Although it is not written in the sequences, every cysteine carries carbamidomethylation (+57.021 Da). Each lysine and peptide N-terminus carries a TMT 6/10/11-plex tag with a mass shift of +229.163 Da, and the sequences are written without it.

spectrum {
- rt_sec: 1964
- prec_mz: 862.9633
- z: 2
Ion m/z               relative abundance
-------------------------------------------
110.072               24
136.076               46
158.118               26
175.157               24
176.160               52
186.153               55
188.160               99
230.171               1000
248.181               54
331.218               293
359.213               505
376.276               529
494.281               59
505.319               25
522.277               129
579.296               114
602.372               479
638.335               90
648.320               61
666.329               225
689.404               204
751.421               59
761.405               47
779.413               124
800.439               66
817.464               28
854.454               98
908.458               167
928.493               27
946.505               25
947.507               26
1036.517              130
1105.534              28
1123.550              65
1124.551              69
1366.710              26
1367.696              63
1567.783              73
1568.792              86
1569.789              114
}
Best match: EYGSLEQSPEK
Confidence in the match: very strong
Chemical formula: C70[13C]8H123N15[15N]2O26
Monoisotopic mass: 1723.9034 Da
Precursor error: +5.0 ppm
Intensity explained: 88%
Cleavages seen: 10 of 10
Organism: Mus musculus
Observed mass: 1723.912 Da
Assignments: tag ion at 230.17, y1 at 376.28, b1 at 359.21, y3 at 602.37, a1 at 331.22, b4 at 666.33, y4 at 689.40, b6 at 908.46, b7 at 1036.52, b2 at 522.28, b5 at 779.41, b3 at 579.30, precursor-NH3 2+ at 854.45, a4 at 638.34, b8 isotope at 1124.55, y5-NH3 at 800.44, b8 at 1123.55, b4-H2O at 648.32, a2 at 494.28, a5 at 751.42, b5-H2O at 761.41, imm(Y) at 136.08, b8-H2O at 1105.53, y5 at 817.46, y6-H2O at 928.49, y6 isotope at 947.51, y10 at 1366.71, y2 at 505.32, y6 at 946.51

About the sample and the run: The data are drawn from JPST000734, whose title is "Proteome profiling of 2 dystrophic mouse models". Source organism: Mus musculus. Proteins were proteolysed with trypsin. Instrument and fragmentation method: Q Exactive, HCD.